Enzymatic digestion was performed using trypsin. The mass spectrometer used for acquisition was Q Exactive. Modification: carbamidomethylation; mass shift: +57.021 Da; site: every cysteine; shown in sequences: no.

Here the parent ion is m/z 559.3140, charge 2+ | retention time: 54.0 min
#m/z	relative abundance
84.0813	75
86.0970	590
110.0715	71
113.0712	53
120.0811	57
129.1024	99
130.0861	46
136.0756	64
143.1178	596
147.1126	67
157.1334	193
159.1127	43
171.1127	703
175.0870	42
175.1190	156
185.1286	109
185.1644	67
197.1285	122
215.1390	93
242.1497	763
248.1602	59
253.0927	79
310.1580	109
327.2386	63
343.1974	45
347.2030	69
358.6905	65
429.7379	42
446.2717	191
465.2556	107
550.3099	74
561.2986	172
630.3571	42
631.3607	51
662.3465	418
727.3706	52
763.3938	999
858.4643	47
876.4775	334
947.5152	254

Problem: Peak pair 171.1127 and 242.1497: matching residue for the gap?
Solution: The separation is 71.0370, consistent with alanine (A) at residue mass 71.0371.

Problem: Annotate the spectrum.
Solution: 175.12: y1 | 347.20: y3 | 446.27: y4 | 561.30: y5 | 662.35: y6 | 763.39: y7 | 876.48: y8 | 947.52: y9 | 171.11: b2 | 242.15: b3 | 858.46: y8-H2O | 429.74: y8-H2O^2 | 465.26: y9-H2O^2 | 143.12: a2 | 550.31: p-H2O^2 | 157.13: int LA-CO | 185.13: int LA | 197.13: int LT-H2O | 215.14: int LT | 86.10: imm. L/I

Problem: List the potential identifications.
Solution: {"GLALTTDVTAR": "99%"}

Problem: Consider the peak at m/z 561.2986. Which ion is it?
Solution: The ion at m/z 561.2986 is y5, corresponding to the last 5 residues (DVTAR), charge 1+.

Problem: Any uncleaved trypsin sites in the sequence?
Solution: It has none.

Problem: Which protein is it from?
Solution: Phosphoribosylformylglycinamidine synthase subunit PurL (purL, A0A9W6LQ31, Methylocystis echinoides), residues 454 to 464; it is shared, with other genes numbering 1.